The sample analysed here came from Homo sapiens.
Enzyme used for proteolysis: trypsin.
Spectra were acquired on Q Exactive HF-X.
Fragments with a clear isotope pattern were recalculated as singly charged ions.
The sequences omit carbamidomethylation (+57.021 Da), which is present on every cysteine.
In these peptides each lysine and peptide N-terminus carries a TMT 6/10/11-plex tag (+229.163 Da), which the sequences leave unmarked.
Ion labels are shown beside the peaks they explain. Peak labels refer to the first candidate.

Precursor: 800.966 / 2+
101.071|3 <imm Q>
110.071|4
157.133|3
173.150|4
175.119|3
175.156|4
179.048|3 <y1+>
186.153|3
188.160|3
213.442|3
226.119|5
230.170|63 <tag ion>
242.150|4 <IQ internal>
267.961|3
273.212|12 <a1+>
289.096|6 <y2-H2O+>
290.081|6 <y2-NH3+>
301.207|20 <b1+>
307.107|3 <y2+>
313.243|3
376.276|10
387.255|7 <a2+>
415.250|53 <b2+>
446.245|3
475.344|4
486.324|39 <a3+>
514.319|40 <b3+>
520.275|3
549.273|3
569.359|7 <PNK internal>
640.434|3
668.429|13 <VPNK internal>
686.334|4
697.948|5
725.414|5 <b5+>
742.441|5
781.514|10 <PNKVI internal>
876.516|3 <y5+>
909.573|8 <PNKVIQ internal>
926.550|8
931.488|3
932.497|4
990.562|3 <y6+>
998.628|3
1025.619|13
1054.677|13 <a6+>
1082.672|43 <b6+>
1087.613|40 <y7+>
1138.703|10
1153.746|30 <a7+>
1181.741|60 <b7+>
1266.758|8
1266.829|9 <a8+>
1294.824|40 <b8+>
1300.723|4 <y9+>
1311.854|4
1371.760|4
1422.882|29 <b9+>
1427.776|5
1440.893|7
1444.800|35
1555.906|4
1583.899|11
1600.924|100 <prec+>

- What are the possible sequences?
    ANVPNKVIQC (prob. 0.99)

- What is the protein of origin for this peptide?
  Clathrin heavy chain 1 (CLTC, Q00610), residues 482 to 491.

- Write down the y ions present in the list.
  y1, y2, y5, y6, y7 and y9.